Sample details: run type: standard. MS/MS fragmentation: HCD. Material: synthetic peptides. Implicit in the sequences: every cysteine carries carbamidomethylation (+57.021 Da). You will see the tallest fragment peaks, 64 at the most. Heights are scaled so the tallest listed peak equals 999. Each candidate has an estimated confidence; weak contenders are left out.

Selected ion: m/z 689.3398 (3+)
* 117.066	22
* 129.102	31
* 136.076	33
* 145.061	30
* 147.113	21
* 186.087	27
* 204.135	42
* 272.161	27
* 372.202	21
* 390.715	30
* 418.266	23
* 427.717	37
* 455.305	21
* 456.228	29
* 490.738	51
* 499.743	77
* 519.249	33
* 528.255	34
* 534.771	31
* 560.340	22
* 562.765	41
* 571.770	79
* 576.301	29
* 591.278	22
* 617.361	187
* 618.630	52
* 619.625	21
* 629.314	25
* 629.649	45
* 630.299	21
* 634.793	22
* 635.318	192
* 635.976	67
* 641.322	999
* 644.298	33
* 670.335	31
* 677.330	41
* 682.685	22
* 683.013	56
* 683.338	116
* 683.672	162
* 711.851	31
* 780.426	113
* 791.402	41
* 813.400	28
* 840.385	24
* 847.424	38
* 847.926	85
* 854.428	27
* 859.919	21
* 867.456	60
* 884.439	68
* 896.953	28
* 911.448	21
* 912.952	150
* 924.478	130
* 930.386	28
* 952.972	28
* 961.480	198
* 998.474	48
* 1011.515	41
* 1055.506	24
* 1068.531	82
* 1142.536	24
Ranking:
1) GSPGWRTAGQGSGSYGAATLGK (0.99)
Elemental formula: C88H136N28O30
Precursor mass error: -0.1 ppm
Marked peaks:
- 117.066: a2
- 129.102: y1-H2O
- 136.076: imm(Y)
- 145.061: b2
- 147.113: y1
- 186.087: internal GQ
- 204.135: y2
- 272.161: y6-NH3++
- 390.715: y8++
- 418.266: y4
- 490.738: b10-H2O++
- 499.743: b10++
- 519.249: b11-H2O++
- 528.255: b11++
- 534.771: y12++
- 560.340: y6
- 562.765: b12-H2O++
- 571.770: b12++
- 591.278: b13-H2O++
- 617.361: y7
- 634.793: b14-H2O++
- 641.322: b6
- 670.335: y21+++
- 683.338: parent-H2O+++
- 683.672: parent-H2O+++ iso1
- 780.426: y8
- 791.402: y17++
- 813.400: b8
- 867.456: y9
- 884.439: y18++
- 912.952: y19++
- 924.478: y10
- 952.972: y20-NH3++
- 961.480: y20++
- 998.474: b10
- 1011.515: y11
- 1055.506: b11
- 1068.531: y12
- 1142.536: b12